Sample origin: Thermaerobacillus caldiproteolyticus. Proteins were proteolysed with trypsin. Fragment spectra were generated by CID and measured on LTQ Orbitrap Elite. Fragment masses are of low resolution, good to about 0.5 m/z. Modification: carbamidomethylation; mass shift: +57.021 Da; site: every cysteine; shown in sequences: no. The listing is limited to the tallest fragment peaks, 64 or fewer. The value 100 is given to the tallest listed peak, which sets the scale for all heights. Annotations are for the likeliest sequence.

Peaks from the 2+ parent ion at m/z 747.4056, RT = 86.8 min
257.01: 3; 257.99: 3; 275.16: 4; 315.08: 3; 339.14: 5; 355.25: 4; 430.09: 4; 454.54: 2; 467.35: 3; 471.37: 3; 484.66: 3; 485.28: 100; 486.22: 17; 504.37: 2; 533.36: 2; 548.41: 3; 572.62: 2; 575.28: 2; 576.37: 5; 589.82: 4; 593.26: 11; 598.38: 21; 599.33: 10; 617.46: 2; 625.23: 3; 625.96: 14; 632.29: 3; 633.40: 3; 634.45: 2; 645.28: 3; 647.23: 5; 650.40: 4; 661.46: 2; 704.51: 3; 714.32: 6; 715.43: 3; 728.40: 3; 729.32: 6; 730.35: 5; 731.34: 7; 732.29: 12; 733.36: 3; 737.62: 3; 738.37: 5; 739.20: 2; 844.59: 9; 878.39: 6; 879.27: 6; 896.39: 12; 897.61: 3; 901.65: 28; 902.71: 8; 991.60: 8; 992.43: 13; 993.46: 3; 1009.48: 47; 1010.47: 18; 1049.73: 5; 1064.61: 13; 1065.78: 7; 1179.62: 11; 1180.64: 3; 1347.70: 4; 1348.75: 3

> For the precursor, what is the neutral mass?
Taking the proton mass 1.00728 off the m/z and then multiplying by 2 gives 1492.797 Da.

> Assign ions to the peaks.
275.16: y2; 485.28: y4; 598.38: y5; 844.59: y7; 901.65: y8; 1064.61: y9; 1179.62: y10; 315.08: b3; 430.09: b4; 593.26: b5; 650.40: b6; 896.39: b8; 1009.48: b9; 1347.70: b12; 467.35: y4-H2O; 728.40: y6-NH3; 575.28: b5-H2O; 632.29: b6-H2O; 731.34: b7-H2O; 732.29: b7-NH3; 878.39: b8-H2O; 991.60: b9-H2O; 992.43: b9-NH3; 738.37: parent-H2O++; 486.22: y4 M+1; 599.33: y5 M+1; 733.36: b7-NH3 M+1; 902.71: y8 M+1; 993.46: b9-NH3 M+1; 1010.47: b9 M+1; 1065.78: y9 M+1; 1180.64: y10 M+1; 1348.75: b12 M+1

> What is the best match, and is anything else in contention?
* SNLDYGVFLPIQK | 0.99

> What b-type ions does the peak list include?
b3, b4, b5, b6, b8, b9 and b12.

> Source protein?
Aminotransferase (HNR31_002683, A0A7W0C0U2), residues 264 to 276.

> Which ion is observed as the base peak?
Peak m/z 485.28 -> y4: the last 4 residues (PIQK), charge 1+.

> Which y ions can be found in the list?
y2, y4, y5, y7, y8, y9 and y10.